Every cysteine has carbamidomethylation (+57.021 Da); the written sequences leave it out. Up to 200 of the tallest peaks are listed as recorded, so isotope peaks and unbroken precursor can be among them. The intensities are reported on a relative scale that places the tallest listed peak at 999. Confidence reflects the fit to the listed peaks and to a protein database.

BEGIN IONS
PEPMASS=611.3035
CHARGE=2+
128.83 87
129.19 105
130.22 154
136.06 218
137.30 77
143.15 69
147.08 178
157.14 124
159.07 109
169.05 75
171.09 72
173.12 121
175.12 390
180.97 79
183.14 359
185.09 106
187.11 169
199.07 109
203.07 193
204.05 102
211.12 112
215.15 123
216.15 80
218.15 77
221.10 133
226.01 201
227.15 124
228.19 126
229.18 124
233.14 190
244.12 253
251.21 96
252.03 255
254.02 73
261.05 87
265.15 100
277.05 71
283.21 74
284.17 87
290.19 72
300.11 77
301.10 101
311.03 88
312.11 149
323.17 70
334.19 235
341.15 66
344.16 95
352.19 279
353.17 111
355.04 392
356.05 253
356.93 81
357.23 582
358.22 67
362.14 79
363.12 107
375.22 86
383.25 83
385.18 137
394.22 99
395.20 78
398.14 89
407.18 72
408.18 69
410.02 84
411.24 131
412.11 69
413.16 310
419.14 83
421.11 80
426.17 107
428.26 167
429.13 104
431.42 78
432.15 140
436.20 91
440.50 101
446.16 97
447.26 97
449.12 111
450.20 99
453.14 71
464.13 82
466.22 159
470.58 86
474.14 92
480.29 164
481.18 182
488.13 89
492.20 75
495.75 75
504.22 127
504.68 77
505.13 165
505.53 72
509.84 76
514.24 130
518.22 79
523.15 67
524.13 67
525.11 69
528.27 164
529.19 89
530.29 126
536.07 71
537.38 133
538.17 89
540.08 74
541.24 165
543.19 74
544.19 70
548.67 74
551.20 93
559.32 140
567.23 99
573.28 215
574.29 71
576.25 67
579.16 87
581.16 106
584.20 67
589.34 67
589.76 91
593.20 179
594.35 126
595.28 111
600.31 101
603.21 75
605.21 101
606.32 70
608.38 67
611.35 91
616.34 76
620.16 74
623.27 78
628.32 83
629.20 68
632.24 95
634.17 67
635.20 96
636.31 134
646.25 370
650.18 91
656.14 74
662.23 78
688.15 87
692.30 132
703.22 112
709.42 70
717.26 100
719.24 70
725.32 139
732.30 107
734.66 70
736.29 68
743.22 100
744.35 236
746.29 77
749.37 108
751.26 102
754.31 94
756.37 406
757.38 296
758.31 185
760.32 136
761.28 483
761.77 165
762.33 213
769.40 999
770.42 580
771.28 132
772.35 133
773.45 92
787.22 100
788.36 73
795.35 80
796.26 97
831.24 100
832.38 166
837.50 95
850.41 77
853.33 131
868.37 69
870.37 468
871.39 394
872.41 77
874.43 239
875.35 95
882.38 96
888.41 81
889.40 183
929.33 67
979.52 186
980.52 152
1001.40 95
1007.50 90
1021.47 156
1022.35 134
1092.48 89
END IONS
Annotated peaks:
175.12 y1 +R
480.29 y4 +TGF
593.20 y5 +I
756.37 y6 +Y
870.37 y7 +N
1007.50 y8 +H
215.15 b2 +DV
352.19 b3 +H
466.22 b4 +N
362.14 y3-NH3
576.25 y5-NH3
334.19 b3-H2O
449.12 b4-NH3
882.38 b8-H2O
187.11 a2
136.06 imm Y
Suggested sequence: DVHNYITGFR
Match confidence: 99%
Next best: none close
PTMs: none | Monoisotopic mass: 1220.5938 Da | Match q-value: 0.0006 | Protein match: Sulfatase-modifying factor enzyme-like domain-containing protein (Tery_2415, Q112E2) | Protein positions: 585-594 | Species: Trichodesmium erythraeum

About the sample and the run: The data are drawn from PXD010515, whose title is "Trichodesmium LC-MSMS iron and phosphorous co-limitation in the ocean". Sample source (organism): Trichodesmium erythraeum IMS101. Cleavage enzyme: trypsin. Tandem mass spectra were obtained on Orbitrap Fusion. Fragment masses are of low resolution, good to about 0.5 m/z.